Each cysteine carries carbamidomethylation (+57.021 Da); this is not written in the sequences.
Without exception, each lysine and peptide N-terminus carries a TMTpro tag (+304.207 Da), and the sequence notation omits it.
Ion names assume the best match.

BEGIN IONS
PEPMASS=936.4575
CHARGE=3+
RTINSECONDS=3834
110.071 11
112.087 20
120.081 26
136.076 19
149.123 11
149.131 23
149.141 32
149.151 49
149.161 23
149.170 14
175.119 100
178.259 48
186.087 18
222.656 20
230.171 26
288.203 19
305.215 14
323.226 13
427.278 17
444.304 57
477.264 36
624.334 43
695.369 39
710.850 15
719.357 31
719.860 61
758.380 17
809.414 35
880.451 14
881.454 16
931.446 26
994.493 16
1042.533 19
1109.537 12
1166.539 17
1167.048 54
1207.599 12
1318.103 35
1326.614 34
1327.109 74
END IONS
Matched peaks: 175.119 [y1 +R], 444.304 [y3 +LR], 222.656 [y3++], 719.357 [y12++], 477.264 [b2 +GD], 624.334 [b3 +F], 695.369 [b4 +A], 809.414 [b5 +N], 880.451 [b6 +A], 994.493 [b7 +N], 427.278 [y3-NH3], 758.380 [y6-NH3], 1042.533 [y9-NH3], 710.850 [y12-NH3++], 186.087 [AN internal], 112.087 [imm(R-NH3)], 120.081 [imm(F)], 136.076 [imm(Y)], 305.215 [whole tag]
First choice: GDFANANNFDNTYGQVSEDLRR (fairly high, 90%)
Mods: only the fixed ones | Molecular formula: C113[13C]7H180N34[15N]2O42 | Monoisotopic mass: 2806.3231 Da | Matched intensity: 48% | Cleavages seen: 9 of 21 | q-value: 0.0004 | Observed mass: 2806.351 Da

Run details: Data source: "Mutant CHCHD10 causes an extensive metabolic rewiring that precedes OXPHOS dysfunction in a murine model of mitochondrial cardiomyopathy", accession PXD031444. The sample was taken from Mus musculus. Experimental condition: material: heart. Proteolysis was carried out with trypsin. The spectra come from Orbitrap Fusion Lumos, and fragmentation was by HCD.